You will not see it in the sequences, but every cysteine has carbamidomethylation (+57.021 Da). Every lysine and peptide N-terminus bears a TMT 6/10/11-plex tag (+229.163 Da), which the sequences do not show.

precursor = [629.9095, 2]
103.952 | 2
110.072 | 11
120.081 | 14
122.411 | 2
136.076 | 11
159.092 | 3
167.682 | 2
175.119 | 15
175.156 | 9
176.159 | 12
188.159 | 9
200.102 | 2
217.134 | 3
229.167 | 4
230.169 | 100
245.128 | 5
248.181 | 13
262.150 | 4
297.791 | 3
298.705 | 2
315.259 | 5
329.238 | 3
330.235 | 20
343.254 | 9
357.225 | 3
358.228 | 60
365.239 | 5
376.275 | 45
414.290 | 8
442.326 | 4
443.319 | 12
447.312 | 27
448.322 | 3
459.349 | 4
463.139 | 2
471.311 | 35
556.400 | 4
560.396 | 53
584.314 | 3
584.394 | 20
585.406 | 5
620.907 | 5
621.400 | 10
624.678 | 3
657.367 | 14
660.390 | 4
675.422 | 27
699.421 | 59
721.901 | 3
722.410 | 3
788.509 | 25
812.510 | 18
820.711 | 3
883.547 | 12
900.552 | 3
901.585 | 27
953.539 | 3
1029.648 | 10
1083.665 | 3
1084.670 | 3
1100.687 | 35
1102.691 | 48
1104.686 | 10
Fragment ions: y(1) +K at 376.275; y(2) +A at 447.312; y(3) +L at 560.396; y(4) +D at 675.422; y(5) +L at 788.509; y(6) +L at 901.585; b(1) +Q at 358.228; b(2) +L at 471.311; b(3) +L at 584.394; b(4) +D at 699.421; b(5) +L at 812.510; b(6) +A at 883.547; a(1) at 330.235; a(2) at 443.319; a(3) at 556.400; p-H2O(2+) at 620.907; p-NH3(2+) at 621.400; intact tag at 230.169
Putative IDs:
1. QLLDLAK (secure, 99%)
PTMs: only the fixed ones
Chemical formula: C52[13C]8H105N11[15N]2O15
Intensity explained: 63%
Bond coverage: 6 of 6
Protein match: histidine kinase (D0Y83_01410, A0A5P6N7V4)
Protein positions: 282-288
Species: Qipengyuania flava
Order taken from the database: none

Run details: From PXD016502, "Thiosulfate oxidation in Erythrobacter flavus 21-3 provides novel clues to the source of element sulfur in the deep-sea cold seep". Sampled organism(s): Qipengyuania flava. The study asks how the cold-seep bacterium Erythrobacter flavus 21-3, which lacks the Sox complex, oxidises thiosulfate and makes zero-valent sulfur. TMT proteomics compared cells grown in 2216E medium with or without 40 mM thiosulfate, harvested at 18 h and 36 h, in three biological replicates. Candidate genes were then tested with knockout mutants. Cells lysed in 8 M urea with sonication, reduced, alkylated and digested with trypsin; TMT labelled; high-pH reversed-phase fractionation into 18 fractions; nanoLC-MS/MS on a Q Exactive Plus with an EASY-nLC 1000. The sample: strain: 21-3; genome: CP032228; material: cells; genotype: wild type; medium: 2216E marine broth in artificial seawater. Peptides were generated by digestion with trypsin. The instrument was Q Exactive Plus, and the fragmentation method was HCD.